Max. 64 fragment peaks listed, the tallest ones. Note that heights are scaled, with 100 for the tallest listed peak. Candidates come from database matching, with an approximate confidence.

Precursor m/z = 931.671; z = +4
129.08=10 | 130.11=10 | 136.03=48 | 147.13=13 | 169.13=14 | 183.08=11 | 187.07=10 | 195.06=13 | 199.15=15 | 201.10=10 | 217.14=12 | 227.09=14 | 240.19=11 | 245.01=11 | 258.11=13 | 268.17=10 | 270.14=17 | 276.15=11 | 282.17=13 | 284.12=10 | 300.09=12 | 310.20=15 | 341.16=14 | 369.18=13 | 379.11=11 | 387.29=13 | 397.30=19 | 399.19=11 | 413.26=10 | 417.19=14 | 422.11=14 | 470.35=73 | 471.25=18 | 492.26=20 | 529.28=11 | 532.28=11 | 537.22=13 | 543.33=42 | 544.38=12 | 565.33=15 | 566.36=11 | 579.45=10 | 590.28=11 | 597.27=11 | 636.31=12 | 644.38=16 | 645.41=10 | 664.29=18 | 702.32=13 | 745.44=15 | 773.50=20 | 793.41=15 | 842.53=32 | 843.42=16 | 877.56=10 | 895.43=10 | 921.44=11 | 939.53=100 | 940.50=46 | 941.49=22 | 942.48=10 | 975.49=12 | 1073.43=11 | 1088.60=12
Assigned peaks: none made
Proposed peptides: no reliable match
Measured neutral mass: 3722.655 Da

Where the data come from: Sample origin: Mus musculus. These spectra were measured on Orbitrap Fusion Lumos. Fragment m/z values are accurate only to about 0.5.